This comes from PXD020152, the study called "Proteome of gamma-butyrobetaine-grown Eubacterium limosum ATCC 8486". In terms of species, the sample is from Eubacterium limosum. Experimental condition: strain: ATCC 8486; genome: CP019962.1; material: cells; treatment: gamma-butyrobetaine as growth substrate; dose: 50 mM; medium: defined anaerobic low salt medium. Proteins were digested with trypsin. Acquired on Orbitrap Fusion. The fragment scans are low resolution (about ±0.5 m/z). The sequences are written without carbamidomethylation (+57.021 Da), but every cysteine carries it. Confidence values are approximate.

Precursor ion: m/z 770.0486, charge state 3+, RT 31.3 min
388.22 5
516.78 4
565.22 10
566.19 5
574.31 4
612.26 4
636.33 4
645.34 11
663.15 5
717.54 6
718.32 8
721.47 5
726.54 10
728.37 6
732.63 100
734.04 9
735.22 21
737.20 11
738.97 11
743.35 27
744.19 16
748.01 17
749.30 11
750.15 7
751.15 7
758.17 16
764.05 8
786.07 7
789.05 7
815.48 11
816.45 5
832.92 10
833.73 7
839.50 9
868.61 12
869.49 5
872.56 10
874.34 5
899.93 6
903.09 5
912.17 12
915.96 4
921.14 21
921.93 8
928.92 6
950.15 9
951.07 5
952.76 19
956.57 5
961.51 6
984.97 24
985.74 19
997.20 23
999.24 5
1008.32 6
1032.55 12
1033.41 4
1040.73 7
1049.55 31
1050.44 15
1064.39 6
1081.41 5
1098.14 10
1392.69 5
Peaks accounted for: y5 (565.22), y7 (737.20), y8 (874.34), y9 (961.51), y10 (1032.55), y10++ (516.78), y15++ (789.05), y16++ (839.50), y17++ (921.14), y18++ (956.57), y19++ (984.97), y20++ (1049.55), y21++ (1098.14), y21+++ (732.63), b10 (1064.39), b14++ (718.32), b17++ (872.56), b18++ (915.96), b20++ (1008.32), y17-H2O++ (912.17), y10 iso1 (1033.41)
Putative IDs: {"IPEGAYTGFQIVASHGDSPSFK": "very high"}
Mods: none
Precursor error: +2.9 ppm
Explained intensity: 43%
Bond coverage: 15 of 21
Order taken from the database: G8-Q10, I11-V12, G16-D17, P19-S20, F21-K22